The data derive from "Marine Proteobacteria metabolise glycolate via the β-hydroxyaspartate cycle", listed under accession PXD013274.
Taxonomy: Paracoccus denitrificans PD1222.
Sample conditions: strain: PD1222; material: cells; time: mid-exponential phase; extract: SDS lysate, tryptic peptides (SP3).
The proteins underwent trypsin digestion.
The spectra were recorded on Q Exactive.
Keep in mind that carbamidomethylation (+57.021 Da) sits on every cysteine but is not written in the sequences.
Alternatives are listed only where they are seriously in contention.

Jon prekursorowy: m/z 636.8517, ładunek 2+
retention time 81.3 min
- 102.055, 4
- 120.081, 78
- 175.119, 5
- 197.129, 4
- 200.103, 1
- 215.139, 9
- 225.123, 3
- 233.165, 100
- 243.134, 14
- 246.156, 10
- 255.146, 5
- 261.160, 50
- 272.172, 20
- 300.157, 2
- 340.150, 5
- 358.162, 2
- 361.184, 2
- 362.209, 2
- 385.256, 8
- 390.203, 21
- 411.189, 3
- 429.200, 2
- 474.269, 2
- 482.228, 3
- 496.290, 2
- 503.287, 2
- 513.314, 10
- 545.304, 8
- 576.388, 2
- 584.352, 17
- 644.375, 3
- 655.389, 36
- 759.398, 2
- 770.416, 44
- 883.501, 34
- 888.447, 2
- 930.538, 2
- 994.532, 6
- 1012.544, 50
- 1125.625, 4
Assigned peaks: 175.12 -> y1 +R | 272.17 -> y2 +P | 385.26 -> y3 +L | 513.31 -> y4 +Q | 584.35 -> y5 +A | 655.39 -> y6 +A | 770.42 -> y7 +D | 883.50 -> y8 +L | 1012.54 -> y9 +E | 1125.63 -> y10 +L | 261.16 -> b2 +FL | 390.20 -> b3 +E | 503.29 -> b4 +L | 888.45 -> b8 | 255.15 -> y2-NH3 | 496.29 -> y4-NH3 | 994.53 -> y9-H2O | 233.17 -> a2 | 362.21 -> a3 | 200.10 -> internal-AQ | 215.14 -> internal-LE-CO | 225.12 -> internal-LE-H2O | 243.13 -> internal-LE | 300.16 -> internal-LDA | 340.15 -> internal-ELD-H2O | 358.16 -> internal-ELD | 429.20 -> internal-ELDA | 102.06 -> immonium E | 120.08 -> immonium F
Proposed peptide: FLELDAAQLPR
Match confidence: firm
Modifications: none
Formula: C58H93N15O17
Theoretical neutral mass: 1271.6874 Da
Cleavages seen: 10 of 10
Protein match: Lipoprotein, YaeC family (Pden_4308, A1BA28)
Organism: Paracoccus denitrificans
Measured neutral mass: 1271.689 Da
Stretches of unproven order: none
Likely also present: VLLHLVDGTAEDVALDAR/3 at m/z 636.35, with 246.16 -> y2 | 361.18 -> y3 | 474.27 -> y4 | 545.30 -> y5 | 576.39 -> b5 | 644.38 -> y6 | 759.40 -> y7